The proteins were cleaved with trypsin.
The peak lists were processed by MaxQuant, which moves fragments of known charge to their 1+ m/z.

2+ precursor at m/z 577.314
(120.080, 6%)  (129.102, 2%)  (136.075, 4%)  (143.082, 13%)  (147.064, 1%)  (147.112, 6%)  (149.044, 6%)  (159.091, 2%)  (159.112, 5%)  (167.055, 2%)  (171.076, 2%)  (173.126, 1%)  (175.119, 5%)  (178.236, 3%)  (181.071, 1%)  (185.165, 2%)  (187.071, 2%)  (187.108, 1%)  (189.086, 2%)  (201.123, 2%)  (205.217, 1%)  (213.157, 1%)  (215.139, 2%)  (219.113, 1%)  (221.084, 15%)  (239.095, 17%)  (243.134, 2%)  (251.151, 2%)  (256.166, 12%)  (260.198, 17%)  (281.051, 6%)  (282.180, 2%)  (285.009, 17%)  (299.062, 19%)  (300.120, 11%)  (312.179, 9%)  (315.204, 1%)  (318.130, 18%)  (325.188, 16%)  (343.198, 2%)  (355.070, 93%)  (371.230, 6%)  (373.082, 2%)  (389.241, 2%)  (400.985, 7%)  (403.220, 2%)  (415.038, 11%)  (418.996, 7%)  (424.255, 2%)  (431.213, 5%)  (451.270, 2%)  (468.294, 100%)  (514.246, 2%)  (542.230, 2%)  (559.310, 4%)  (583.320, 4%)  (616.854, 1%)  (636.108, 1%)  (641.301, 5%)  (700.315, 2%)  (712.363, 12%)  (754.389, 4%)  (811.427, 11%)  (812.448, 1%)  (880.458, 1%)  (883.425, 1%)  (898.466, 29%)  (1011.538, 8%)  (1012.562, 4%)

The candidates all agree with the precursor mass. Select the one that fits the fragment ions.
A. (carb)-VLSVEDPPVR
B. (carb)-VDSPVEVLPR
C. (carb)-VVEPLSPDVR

A
Matching b and y ions: 10 for A, 3 for B and 4 for C.

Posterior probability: 0.85
Peak annotations: b1 = 143.082 | y1 = 175.119 | b2 = 256.166 | a3 = 315.204 | b3-18 = 325.188 | b3 = 343.198 | b4-18 = 424.255 | y4-17 = 451.270 | y4 = 468.294 | y5 = 583.320 | y6 = 712.363 | y7 = 811.427 | y8 = 898.466 | y9 = 1011.538